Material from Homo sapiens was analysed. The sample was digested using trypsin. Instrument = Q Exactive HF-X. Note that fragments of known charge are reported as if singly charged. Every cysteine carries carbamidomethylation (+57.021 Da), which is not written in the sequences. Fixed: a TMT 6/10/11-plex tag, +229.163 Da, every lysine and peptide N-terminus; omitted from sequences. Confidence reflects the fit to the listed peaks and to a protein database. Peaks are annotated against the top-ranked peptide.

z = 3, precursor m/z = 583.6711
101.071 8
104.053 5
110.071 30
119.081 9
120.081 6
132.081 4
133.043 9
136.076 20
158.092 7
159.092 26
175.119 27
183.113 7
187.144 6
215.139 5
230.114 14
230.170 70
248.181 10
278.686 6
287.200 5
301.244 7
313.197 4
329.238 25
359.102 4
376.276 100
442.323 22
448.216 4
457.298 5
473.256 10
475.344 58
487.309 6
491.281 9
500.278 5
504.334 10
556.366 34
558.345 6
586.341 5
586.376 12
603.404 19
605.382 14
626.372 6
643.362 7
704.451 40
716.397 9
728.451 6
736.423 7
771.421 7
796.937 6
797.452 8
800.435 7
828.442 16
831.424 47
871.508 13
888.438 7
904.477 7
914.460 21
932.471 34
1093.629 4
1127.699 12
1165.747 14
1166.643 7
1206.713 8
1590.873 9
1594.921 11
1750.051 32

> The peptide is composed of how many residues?
A total of 11 residues.

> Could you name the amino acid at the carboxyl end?
Lysine, i.e. K.

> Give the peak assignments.
- y1 +K, 376.276
- y2 +V, 475.344
- y3 +Q, 603.404
- y4 +T, 704.451
- b1 +V, 329.238
- b2 +L, 442.323
- b3 +N, 556.366
- b4 +C, 716.397
- b5 +D, 831.424
- b6 +T, 932.471
- y3-NH3, 586.376
- b6-H2O, 914.460
- a1, 301.244
- a6, 904.477
- int TI-CO, 187.144
- int TI, 215.139
- int TQ, 230.114
- immonium Q, 101.071
- immonium C(cam), 133.043
- whole tag, 230.170

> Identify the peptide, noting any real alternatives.
VLNCDTITQVK (0.99)

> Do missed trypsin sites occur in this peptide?
Missed sites: 0.

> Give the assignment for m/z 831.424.
It is b5 at m/z 831.424: the first 5 residues (VLNCD), charge 1+.

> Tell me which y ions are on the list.
y1, y2, y3 and y4.